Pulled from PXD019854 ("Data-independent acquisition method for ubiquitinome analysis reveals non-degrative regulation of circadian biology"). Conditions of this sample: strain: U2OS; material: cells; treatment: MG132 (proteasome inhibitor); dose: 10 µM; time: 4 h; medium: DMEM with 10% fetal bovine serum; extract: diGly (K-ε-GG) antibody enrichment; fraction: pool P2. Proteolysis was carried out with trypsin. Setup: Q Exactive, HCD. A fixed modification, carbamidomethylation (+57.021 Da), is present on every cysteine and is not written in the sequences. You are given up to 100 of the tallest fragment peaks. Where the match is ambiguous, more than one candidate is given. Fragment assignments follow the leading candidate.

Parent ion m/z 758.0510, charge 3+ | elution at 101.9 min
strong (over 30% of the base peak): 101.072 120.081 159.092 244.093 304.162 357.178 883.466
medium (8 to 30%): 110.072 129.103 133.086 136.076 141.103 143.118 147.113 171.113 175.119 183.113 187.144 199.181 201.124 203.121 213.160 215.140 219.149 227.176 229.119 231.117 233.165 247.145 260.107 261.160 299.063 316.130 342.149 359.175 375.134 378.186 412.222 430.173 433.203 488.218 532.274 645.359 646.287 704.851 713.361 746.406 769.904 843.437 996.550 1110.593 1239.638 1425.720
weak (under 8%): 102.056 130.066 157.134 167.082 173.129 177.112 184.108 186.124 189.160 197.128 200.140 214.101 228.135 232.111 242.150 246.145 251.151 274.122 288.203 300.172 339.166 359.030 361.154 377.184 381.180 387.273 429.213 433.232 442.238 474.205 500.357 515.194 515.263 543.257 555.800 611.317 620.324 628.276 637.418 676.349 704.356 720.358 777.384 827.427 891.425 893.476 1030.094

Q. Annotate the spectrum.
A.
y1+ +R 175.12
y2+ +E 304.16
y3+ +E 433.20
y4+ +V 532.27
y5+ +L 645.36
y6+ +T 746.41
y7+ +H 883.47
y7++ 442.24
y8+ +I 996.55
y9+ +N 1110.59
y9++ 555.80
y10+ +E 1239.64
y10++ 620.32
y11+ +W 1425.72
y11++ 713.36
y12++ +I 769.90
y13++ +F 843.44
y17+++ 720.36
b2+ +LD 229.12
b3+ +Q 357.18
b4+ +M 488.22
y7-H2O++ 433.23
y10-H2O++ 611.32
y11-H2O++ 704.36
y11-NH3++ 704.85
b3-H2O+ 339.17
a2+ 201.12
int. TL-CO 187.14
int. TL-H2O 197.13
int. NI-CO 200.14
int. MV-CO 203.12
int. LV 213.16
int. TL 215.14
int. VF-CO 219.15
int. NI 228.14
int. MV 231.12
int. QM-CO 232.11
int. FI-CO 233.17
int. DQ 244.09
int. VF 247.15
int. IH 251.15
int. QM 260.11
int. FI 261.16
int. IW 300.17
int. WE 316.13
int. QMV 359.18
int. DQM 375.13
int. MVF 378.19
int. IWE 429.21
int. WEN 430.17
int. DQMV 474.21
int. IWEN 543.26
Imm-Q 101.07
Imm-E 102.06
Imm-H 110.07
Imm-F 120.08
Imm-W 159.09

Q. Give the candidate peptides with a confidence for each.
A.
* LDQMVFIWENIHTLVEER 0.99